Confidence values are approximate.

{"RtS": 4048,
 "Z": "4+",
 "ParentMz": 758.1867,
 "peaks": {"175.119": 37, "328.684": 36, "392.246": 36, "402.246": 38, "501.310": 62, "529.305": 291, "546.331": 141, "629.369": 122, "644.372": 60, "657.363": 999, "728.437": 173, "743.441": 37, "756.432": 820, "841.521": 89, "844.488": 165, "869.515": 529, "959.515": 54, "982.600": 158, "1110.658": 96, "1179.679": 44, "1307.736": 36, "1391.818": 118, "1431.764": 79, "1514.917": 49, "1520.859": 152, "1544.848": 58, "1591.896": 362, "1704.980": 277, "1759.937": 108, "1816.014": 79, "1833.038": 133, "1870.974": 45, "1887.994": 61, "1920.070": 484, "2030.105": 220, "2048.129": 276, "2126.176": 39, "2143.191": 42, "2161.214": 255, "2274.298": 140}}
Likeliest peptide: (+304.21)-SHQVLLQSQLAEK(+304.21)DTVIENLR [firm, 99%]
Formula: C120[13C]14H227N33[15N]4O41
Explained intensity: 91%
Cleavages seen: 18 of 20
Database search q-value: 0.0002
From protein: General vesicular transport factor p115 (Uso1, P41542)
Residues: 744-764
Measured neutral mass: 3028.718 Da
Assignments:
y1: 175.119
b1: 392.246
y3: 402.246
a2: 501.310
b2: 529.305
a3: 629.369
y5: 644.372
b3: 657.363
a4: 728.437
y6: 743.441
b4: 756.432
a5: 841.521
y7: 844.488
b5: 869.515
y8: 959.515
b6: 982.600
b7: 1110.658
b8-H2O: 1179.679
b9-H2O: 1307.736
y9: 1391.818
y10: 1520.859
y11: 1591.896
y12: 1704.980
y13-NH3: 1816.014
y13: 1833.038
y14: 1920.070
y15-H2O: 2030.105
y15: 2048.129
y16-H2O: 2143.191
y16: 2161.214
y17: 2274.298

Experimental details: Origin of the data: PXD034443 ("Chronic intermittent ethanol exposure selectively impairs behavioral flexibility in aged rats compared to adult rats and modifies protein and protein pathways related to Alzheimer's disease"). The sample originates from Rattus norvegicus. Sample details: material: hippocampus; time: aged (70 weeks old at start); tmt mix: ethanol gavage and water gavage rats; fraction: 4. Cleaved with trypsin. The peptides were measured on Q Exactive HF.